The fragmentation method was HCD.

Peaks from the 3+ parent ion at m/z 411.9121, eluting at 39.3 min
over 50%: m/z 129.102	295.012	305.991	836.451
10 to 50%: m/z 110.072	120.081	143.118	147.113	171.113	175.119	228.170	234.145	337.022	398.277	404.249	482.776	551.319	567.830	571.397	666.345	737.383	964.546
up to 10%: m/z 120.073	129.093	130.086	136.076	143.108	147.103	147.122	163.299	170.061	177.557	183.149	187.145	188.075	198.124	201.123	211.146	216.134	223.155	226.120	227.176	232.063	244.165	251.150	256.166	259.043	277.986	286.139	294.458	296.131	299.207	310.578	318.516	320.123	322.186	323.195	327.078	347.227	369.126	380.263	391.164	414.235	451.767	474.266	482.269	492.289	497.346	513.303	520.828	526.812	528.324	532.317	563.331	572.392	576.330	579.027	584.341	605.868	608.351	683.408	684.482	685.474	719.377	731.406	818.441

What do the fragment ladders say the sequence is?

Precursor m/z = 411.9121, charge = 3+, neutral mass = 1232.714 Da.

Start at 19.018 (water plus a proton) and follow the y series from the C-terminus:
y1 147.113: +128.095 = K
y2 234.145: +87.032 = S
y3 347.227: +113.082 = L/I
y4 404.249: +57.022 = G
y5 551.319: +147.070 = F
y6 666.345: +115.026 = D
y7 737.383: +71.038 = A
y8 836.451: +99.068 = V
y9 964.546: +128.095 = K
Step from the last y ion to MH+: 269.18 = a gap that could be L/I + R

b fragments, read from the N-terminus, starting with one proton (1.007):
b? 398.277: +397.270 = residues left unassigned
b? 497.346: +99.069 = V
b? 683.408: +186.062 = a gap that could be W, or A + D, or E + G

What the steps support is [269.18]KVADFGLSK; they leave the rest open. I and L are not distinguished.

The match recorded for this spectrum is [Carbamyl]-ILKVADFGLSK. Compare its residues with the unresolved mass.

[Carbamyl]-IL weighs 269.174, for the gap of 269.18.
Calculated mass 1232.713 Da; observed 1232.714 Da.

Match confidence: 0.99
Ion assignments:
- 129.102: a1
- 836.451: y8
- 143.118: VA-CO internal
- 737.383: y7
- 120.081: F immonium
- 551.319: y5
- 482.776: y9^2
- 234.145: y2
- 404.249: y4
- 171.113: VA internal
- 964.546: y9
- 228.170: KV internal
- 147.113: y1
- 398.277: b3
- 666.345: y6
- 474.266: y9-NH3^2
- 216.134: y2-H2O
- 130.086: y1-NH3
- 818.441: y8-H2O
- 347.227: y3
- 414.235: KVAD internal
- 683.408: b6
- 320.123: DFG internal
- 322.186: y9^3
- 719.377: y7-H2O
- 299.207: KVA internal
- 286.139: VAD internal
- 380.263: b3-H2O
- 391.164: ADFG internal
- 201.123: LS internal
- 497.346: b4